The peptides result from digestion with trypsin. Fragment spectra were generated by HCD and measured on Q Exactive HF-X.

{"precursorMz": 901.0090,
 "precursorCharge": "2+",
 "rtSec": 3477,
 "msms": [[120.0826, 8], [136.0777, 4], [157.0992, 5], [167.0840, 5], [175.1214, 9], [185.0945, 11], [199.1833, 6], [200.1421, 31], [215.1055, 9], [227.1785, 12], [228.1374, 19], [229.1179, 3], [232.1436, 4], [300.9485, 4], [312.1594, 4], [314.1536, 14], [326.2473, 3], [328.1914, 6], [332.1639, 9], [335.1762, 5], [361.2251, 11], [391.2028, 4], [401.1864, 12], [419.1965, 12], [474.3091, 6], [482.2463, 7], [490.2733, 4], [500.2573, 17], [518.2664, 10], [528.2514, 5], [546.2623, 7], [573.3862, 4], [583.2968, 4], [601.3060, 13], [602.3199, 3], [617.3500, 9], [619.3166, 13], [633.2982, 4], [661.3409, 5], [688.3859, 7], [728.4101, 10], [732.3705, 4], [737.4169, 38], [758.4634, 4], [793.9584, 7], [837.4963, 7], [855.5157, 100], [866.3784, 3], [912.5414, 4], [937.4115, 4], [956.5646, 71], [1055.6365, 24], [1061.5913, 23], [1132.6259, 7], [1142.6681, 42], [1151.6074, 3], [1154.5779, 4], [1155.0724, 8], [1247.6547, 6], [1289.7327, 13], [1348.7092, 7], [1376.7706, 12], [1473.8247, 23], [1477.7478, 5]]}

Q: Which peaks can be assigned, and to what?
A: immonium F 120.0826, int. PS-CO 157.0992, int. PS-H2O 167.0840, y1 175.1214, int. PS 185.0945, int. QV-CO 200.1421, b2 215.1055, int. QV 228.1374, int. PSF-H2O 314.1536, b3 328.1914, int. PSF 332.1639, y3 361.2251, int. PSFS 419.1965, y4 474.3091, int. PSFSV 518.2664, int. PSFSVT 619.3166, y14-H2O++ 728.4101, y14++ 737.4169, y7 758.4634, y15++ 793.9584, y8 855.5157, y9 956.5646, y10 1055.6365, y11 1142.6681, y12 1289.7327, y13 1376.7706, y14 1473.8247

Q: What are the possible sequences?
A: VDIPSFSVTPGQVISVR (prob. 99%)

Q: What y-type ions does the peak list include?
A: y1, y3, y4, y7, y8, y9, y10, y11, y12, y13, y14 and y15.

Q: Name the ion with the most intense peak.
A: m/z 855.5157, ion y8, the last 8 residues (PGQVISVR), charge 1+.

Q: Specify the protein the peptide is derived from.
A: Small ribosomal subunit protein uS4 (rpsD, A0AB35G0T1, Leuconostoc gelidum), residues 127 to 143.